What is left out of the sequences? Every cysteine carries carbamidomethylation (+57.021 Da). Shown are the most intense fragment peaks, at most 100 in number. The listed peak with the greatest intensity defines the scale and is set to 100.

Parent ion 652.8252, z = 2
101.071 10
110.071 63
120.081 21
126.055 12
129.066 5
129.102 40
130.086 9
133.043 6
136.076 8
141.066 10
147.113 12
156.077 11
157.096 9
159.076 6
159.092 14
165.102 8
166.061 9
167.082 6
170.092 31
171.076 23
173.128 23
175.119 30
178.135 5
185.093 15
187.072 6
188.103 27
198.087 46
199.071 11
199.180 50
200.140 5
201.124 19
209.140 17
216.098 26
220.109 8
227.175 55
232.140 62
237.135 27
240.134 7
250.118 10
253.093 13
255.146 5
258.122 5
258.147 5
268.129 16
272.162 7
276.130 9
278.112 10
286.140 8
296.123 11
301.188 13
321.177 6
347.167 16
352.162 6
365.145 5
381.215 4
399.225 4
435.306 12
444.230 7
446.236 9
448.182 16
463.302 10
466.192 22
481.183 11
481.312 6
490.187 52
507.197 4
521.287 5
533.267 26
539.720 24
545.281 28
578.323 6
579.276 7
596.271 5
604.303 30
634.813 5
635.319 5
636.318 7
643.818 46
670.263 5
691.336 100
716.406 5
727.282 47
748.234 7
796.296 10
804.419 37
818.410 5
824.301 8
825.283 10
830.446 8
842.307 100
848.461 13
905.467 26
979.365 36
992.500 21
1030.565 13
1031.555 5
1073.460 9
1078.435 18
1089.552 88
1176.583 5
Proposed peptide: QSPSTLSASVGDR (98%)
Calculated monoisotopic mass: 1303.6368 Da | Intensity explained: 35% | Backbone bonds with an ion: 11 of 12 | Measured neutral mass: 1303.636 Da | Termini: one end was not made by the enzyme | Residues the ladder does not order: G11-D12
Fragment assignments: 101.071 -> a1, 175.119 -> y1, 188.103 -> a2, 198.087 -> b2-H2O, 199.071 -> b2-NH3, 216.098 -> b2, 268.129 -> int(PST-H2O), 272.162 -> int(LSA), 286.140 -> int(PST), 296.123 -> b3-NH3, 347.167 -> y3, 399.225 -> int(PSTL), 444.230 -> y9-H2O^2, 446.236 -> y4, 533.267 -> y5, 545.281 -> y11^2, 604.303 -> y6, 643.818 -> p-H2O^2, 691.336 -> y7, 804.419 -> y8, 905.467 -> y9, 992.500 -> y10, 1089.552 -> y11, 1176.583 -> y12

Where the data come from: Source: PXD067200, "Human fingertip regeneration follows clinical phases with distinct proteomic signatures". The sample under study is from Homo sapiens. Experimental condition: material: wound fluid; clinical group: fingertip amputation wound; treatment: silicone finger cap. The digest was prepared with trypsin. MS used: Q Exactive HF.